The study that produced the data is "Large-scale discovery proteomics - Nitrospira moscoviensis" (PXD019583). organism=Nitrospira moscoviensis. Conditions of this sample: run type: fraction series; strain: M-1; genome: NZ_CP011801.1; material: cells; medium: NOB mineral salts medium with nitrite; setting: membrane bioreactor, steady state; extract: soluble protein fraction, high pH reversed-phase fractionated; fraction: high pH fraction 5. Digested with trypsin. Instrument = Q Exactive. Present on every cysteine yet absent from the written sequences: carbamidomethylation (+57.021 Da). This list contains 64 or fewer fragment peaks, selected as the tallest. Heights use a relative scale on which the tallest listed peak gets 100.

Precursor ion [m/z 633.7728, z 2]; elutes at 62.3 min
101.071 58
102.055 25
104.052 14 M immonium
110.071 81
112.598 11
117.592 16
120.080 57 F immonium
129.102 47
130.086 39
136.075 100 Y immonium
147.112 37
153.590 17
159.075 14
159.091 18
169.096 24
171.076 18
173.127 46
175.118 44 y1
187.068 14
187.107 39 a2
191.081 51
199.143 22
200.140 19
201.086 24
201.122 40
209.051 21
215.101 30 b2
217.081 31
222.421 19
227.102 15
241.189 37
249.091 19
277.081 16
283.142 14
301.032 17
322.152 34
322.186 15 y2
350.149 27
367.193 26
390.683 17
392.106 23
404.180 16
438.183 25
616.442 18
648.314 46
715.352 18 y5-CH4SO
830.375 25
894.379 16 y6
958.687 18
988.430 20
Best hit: VDGTDFYM(ox)FR (90%)
Molecular formula: C57H79N13O18S | Intensity explained: 23% | Bonds covered: 4 of 9 | Taxon: Nitrospira moscoviensis | Neutral mass: 1265.531 Da